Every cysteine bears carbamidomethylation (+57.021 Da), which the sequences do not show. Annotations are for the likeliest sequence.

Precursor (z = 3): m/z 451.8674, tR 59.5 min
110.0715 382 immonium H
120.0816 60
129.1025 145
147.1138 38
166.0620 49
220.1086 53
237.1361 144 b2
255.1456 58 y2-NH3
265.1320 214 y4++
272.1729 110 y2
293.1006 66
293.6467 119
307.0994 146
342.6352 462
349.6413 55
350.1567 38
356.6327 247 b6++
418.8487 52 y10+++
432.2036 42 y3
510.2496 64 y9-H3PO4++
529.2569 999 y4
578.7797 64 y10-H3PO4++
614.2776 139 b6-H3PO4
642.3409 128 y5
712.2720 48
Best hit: VHS[Phospho]NGHLPCPR (0.99)
Mods: phosphorylation on S3; Error: -0.4 ppm; Taxon: Caenorhabditis elegans; Observed mass: 1352.580 Da; Order not shown by the fragments: S3-H6, P10-R11

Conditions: The material is from Caenorhabditis elegans. Sample conditions: material: whole animals, neuronal proteins labelled by TurboID; genotype: pan-neuronal pkc-1(A160E) gain of function; pan-neuronal TurboID; time: young adult; extract: streptavidin-enriched proteins, phosphopeptides. Proteins were proteolysed with trypsin. These are HCD spectra acquired on Q Exactive HF.